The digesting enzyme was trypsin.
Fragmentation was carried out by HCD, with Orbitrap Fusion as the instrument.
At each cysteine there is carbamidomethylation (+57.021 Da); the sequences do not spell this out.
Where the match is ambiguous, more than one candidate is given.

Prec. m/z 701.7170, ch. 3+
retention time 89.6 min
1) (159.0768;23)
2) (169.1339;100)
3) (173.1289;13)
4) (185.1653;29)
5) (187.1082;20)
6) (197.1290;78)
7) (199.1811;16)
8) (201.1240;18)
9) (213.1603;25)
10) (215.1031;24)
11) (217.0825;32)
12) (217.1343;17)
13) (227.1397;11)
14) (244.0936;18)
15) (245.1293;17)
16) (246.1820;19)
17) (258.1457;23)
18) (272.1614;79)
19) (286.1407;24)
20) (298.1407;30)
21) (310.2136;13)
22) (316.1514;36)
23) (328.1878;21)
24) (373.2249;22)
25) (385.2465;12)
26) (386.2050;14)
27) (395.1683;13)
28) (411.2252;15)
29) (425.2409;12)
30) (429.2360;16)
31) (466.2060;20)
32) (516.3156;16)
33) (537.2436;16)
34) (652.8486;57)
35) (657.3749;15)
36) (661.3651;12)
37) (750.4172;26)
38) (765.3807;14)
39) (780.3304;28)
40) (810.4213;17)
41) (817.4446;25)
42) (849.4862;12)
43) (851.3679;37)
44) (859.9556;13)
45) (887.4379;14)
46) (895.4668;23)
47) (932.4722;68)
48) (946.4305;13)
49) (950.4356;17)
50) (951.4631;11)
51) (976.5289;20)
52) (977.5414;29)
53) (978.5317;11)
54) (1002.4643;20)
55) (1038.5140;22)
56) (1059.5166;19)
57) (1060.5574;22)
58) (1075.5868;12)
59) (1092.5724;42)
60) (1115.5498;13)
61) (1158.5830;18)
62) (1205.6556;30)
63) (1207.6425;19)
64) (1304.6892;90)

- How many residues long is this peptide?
  Peptide length = 20 residues.

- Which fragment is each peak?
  {"y2": 246.1820, "y8": 817.4446, "y9": 932.4722, "y11": 1207.6425, "y12": 1304.6892, "y12(2+)": 652.8486, "y15(2+)": 810.4213, "y16(2+)": 859.9556, "b2": 159.0768, "b3": 272.1614, "b4": 385.2465, "internal VSE-18": 298.1407, "internal VSE": 316.1514, "internal PFK": 373.2249, "internal LVSE": 429.2360}

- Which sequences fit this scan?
  TGILVSEVPFKN(deam)DNATGLVK
Chance of being right: 0.95

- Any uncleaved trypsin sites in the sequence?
  Missed sites: 1, after K11.

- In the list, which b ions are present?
  b2, b3 and b4.